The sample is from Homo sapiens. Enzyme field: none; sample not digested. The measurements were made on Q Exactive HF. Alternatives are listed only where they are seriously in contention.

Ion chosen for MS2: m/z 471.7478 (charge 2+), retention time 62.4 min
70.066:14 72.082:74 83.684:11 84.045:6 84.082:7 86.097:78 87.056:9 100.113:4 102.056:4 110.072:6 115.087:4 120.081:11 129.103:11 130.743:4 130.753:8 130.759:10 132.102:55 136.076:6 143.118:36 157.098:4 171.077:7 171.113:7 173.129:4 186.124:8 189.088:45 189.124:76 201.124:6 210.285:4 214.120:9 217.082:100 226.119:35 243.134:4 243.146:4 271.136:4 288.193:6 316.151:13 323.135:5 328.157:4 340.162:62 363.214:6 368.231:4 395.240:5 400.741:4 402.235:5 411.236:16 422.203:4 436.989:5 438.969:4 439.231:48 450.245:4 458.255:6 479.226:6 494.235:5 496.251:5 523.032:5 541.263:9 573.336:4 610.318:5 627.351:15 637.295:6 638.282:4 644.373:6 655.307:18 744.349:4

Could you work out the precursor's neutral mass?
941.481 Da; that is (m/z − 1.00728) times 2.

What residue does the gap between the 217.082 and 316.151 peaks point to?
Taking the difference yields 99.069, in agreement with valine (V), residue mass 99.068.

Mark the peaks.
132.102 is y1, 189.124 is y2, 288.193 is y3, 402.235 is y4, 627.351 is y6, 217.082 is b2, 316.151 is b3, 541.263 is b5, 655.307 is b6, 171.113 is y2-H2O, 610.318 is y6-NH3, 637.295 is b6-H2O, 638.282 is b6-NH3, 189.088 is a2, 129.103 is VG-CO internal, 157.098 is VG internal, 186.124 is NV-CO internal, 214.120 is NV internal, 226.119 is PQ internal, 340.162 is PQN internal, 439.231 is VPQN internal, 496.251 is PQNVG internal, 70.066 is immonium P, 72.082 is immonium V, 84.045 is immonium E-H2O, 86.097 is immonium L/I, 87.056 is immonium N, 102.056 is immonium E

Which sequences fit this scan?
SEVPQNVGL - secure

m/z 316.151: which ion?
Ion b3 is the peak at m/z 316.151: the first 3 residues (SEV), charge 1+.

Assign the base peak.
Ion b2 is the peak at m/z 217.082: the first 2 residues (SE), charge 1+.

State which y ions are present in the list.
y1, y2, y3, y4 and y6.